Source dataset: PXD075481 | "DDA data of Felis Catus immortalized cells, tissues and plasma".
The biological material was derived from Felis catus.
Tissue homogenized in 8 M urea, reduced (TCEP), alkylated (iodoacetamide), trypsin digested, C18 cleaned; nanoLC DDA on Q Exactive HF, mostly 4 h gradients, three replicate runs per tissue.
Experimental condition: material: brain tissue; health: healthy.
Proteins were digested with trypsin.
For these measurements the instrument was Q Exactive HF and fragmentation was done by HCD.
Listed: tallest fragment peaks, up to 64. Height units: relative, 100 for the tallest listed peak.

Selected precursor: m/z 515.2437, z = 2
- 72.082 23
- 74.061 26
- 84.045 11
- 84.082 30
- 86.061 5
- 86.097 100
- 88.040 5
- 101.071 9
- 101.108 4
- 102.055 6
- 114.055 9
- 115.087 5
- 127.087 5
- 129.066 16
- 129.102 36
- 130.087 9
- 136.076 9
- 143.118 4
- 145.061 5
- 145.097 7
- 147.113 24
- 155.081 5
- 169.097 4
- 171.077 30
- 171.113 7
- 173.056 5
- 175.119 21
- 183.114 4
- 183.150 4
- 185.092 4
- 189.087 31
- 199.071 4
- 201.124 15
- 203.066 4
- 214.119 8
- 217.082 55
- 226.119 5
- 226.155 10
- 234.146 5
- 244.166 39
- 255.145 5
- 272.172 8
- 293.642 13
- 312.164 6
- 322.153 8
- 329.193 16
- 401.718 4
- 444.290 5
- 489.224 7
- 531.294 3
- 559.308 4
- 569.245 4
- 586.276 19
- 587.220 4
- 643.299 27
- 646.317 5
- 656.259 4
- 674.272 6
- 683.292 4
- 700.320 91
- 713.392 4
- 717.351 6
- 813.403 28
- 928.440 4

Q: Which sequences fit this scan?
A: TDLGGPC[+57.0215]GPR (99%)

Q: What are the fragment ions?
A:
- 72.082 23 ?
- 74.061 26 a1
- 84.045 11 ?
- 84.082 30 ?
- 86.061 5 ?
- 86.097 100 immonium L/I
- 88.040 5 immonium D
- 101.071 9 ?
- 101.108 4 ?
- 102.055 6 ?
- 114.055 9 ?
- 115.087 5 ?
- 127.087 5 internal-GP-CO
- 129.066 16 ?
- 129.102 36 ?
- 130.087 9 ?
- 136.076 9 ?
- 143.118 4 internal-LG-CO
- 145.061 5 ?
- 145.097 7 ?
- 147.113 24 ?
- 155.081 5 internal-GP
- 169.097 4 ?
- 171.077 30 ?
- 171.113 7 internal-LG
- 173.056 5 ?
- 175.119 21 y1
- 183.114 4 ?
- 183.150 4 ?
- 185.092 4 ?
- 189.087 31 a2
- 199.071 4 b2-H2O
- 201.124 15 ?
- 203.066 4 ?
- 214.119 8 ?
- 217.082 55 b2
- 226.119 5 ?
- 226.155 10 ?
- 234.146 5 ?
- 244.166 39 ?
- 255.145 5 y2-NH3
- 272.172 8 y2
- 293.642 13 y5^2+
- 312.164 6 y3-NH3
- 322.153 8 y6^2+
- 329.193 16 y3
- 401.718 4 ?
- 444.290 5 ?
- 489.224 7 y4
- 531.294 3 ?
- 559.308 4 ?
- 569.245 4 y5-NH3
- 586.276 19 y5
- 587.220 4 ?
- 643.299 27 y6
- 646.317 5 ?
- 656.259 4 ?
- 674.272 6 ?
- 683.292 4 ?
- 700.320 91 y7
- 713.392 4 ?
- 717.351 6 ?
- 813.403 28 y8
- 928.440 4 y9

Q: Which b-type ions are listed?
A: b2.

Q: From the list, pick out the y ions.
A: y1, y2, y3, y4, y5, y6, y7, y8 and y9.